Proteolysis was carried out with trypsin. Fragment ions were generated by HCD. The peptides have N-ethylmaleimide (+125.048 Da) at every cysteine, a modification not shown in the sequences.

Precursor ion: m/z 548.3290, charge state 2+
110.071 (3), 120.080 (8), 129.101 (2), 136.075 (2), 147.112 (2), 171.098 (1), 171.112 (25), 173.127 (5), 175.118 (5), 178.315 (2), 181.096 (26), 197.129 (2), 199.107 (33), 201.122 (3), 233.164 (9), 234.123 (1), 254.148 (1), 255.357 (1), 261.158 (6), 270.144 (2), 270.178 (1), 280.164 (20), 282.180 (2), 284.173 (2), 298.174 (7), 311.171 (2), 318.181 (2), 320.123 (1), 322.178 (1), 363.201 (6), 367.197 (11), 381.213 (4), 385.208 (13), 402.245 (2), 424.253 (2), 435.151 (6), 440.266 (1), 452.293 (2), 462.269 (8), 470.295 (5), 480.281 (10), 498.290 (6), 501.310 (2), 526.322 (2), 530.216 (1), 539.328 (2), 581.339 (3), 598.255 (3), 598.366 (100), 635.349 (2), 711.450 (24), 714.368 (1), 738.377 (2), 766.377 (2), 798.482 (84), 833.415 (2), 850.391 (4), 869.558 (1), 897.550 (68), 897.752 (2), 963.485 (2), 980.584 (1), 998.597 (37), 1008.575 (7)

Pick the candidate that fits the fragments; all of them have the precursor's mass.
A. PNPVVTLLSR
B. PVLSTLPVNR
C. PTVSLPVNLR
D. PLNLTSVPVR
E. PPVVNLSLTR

PTVSLPVNLR, option C.

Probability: 0.99
Marked peaks: y(1) 175.118 | y(3) 402.245 | y(4) 501.310 | y(5) 598.366 | y(6) 711.450 | y(7) 798.482 | y(8) 897.550 | y(9) 998.597 | b(2) 199.107 | b(3) 298.174 | b(4) 385.208 | b(5) 498.290 | y(5)-NH3 581.339 | y(9)-H2O 980.584 | b(2)-H2O 181.096 | b(3)-H2O 280.164 | b(4)-H2O 367.197 | b(5)-H2O 480.281 | a(2) 171.112 | a(3) 270.178 | a(5) 470.295 | parent-H2O++ 539.328 | int(TV-CO) 173.127 | int(PV) 197.129 | int(TV) 201.122 | int(PVN) 311.171 | int(LPVN) 424.253